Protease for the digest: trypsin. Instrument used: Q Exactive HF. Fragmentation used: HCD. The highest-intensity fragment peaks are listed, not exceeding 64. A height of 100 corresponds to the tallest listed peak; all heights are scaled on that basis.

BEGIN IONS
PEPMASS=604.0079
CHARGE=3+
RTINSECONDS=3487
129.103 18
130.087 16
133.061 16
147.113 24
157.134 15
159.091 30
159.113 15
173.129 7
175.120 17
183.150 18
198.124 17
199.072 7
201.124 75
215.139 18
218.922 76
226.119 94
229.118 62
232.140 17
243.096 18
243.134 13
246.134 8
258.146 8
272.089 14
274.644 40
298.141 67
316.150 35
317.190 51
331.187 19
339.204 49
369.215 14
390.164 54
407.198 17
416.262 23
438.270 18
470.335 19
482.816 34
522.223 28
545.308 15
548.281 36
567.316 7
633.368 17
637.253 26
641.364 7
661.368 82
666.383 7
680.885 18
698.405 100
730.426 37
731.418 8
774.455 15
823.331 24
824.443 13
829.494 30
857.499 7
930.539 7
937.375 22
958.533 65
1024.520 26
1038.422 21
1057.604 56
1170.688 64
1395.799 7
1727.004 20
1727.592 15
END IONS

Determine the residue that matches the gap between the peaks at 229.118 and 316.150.
They sit 87.032 apart, and that matches serine (S) (residue mass 87.032).

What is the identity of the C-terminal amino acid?
Arginine [R].

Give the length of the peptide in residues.
Length: 16 residues.

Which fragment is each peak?
175.120  y1
201.124  a2
229.118  b2
232.140  y2
298.141  b3-H2O
316.150  b3
339.204  int PQL
416.262  y4
438.270  int VPQL
545.308  y5
567.316  int PQLVE
633.368  b11++
641.364  y11-NH3++
666.383  int PQLVEV
698.405  y12++
730.426  y6
829.494  y7
958.533  y8
1057.604  y9
1170.688  y10
1395.799  y12

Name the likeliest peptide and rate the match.
VESVPQLVEVK[Carbamidomethyl]EALGR, 90%

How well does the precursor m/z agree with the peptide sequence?
Theoretical m/z = 604.0071, thus error = +1.2 ppm.

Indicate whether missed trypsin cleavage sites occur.
It has none.